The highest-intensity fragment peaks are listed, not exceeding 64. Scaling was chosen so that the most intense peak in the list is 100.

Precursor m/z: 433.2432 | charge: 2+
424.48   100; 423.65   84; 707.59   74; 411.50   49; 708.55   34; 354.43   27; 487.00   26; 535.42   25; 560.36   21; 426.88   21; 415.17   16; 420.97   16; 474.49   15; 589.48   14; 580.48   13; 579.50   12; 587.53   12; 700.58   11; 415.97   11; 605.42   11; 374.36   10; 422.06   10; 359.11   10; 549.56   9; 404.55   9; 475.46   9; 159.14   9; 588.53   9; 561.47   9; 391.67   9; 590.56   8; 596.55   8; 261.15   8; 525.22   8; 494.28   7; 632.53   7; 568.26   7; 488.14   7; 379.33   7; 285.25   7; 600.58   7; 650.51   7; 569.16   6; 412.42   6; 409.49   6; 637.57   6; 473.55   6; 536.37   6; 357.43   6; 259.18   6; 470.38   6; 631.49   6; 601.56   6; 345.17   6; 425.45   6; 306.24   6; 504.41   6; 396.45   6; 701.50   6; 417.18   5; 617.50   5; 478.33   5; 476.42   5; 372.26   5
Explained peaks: 261.15 is y2 +NK, 374.36 is y3 +I, 560.36 is y5 +SV, 707.59 is y6 +F, 354.43 is y6^2, 159.14 is b2 +SA, 306.24 is b3 +F, 605.42 is b6 +SVI, 587.53 is b6-H2O, 424.48 is prec-H2O^2, 561.47 is y5+i, 708.55 is y6+i
Candidate: SAFSVINK - 0.95
Modified residues: none
Formula: C39H64N10O12
Mass error: +1.5 ppm
From protein: Uncharacterized protein (SELMODRAFT_166326, D8QX58)
Species: Selaginella moellendorffii

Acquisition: The biological material was derived from Selaginella moellendorffii. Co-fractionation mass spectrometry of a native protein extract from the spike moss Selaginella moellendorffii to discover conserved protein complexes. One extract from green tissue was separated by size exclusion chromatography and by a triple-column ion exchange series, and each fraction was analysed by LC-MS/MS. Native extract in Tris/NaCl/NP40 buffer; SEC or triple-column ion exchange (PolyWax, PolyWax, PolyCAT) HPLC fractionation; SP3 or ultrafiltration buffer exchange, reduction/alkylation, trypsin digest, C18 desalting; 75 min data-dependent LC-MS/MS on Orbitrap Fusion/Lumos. Sample conditions: run type: fraction series; material: green tissue; extract: native protein extract, size exclusion chromatography; fraction: SEC fraction 20. The protease used was trypsin. Tandem mass spectra were obtained on Orbitrap Fusion Lumos. MS2 resolution: low (0.5 m/z tolerance).